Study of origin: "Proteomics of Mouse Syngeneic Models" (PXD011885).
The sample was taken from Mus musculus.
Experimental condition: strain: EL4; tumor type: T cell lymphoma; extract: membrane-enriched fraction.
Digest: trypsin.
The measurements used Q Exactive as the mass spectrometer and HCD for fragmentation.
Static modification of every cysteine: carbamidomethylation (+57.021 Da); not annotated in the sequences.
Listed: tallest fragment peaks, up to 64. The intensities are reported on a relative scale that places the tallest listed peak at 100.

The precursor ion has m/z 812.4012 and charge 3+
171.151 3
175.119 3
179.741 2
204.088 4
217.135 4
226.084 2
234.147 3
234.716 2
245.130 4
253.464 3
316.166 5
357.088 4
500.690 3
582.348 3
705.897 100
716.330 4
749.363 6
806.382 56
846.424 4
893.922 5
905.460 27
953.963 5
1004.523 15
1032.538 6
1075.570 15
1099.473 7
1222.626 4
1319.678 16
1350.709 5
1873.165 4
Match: QNEEMKENIPFAVVGSCEVVR
Certainty: strong
Chemical formula: C103H167N29O35S2; Monoisotopic mass: 2434.1621 Da; Mass error: +8.1 ppm; Bonds covered: 8 of 20; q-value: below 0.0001; Taxon: Mus musculus; Measured neutral mass: 2434.182 Da
Fragment annotation:
* 806.38 = y7
* 905.46 = y8
* 1319.68 = y12
* 1004.52 = y9
* 1075.57 = y10
* 1099.47 = b9-NH3
* 749.36 = y6
* 316.17 = PFA internal
* 1222.63 = y11
* 716.33 = b12(2+)
* 217.14 = PF-CO internal
* 245.13 = PF internal
* 175.12 = y1
* 226.08 = b2-NH3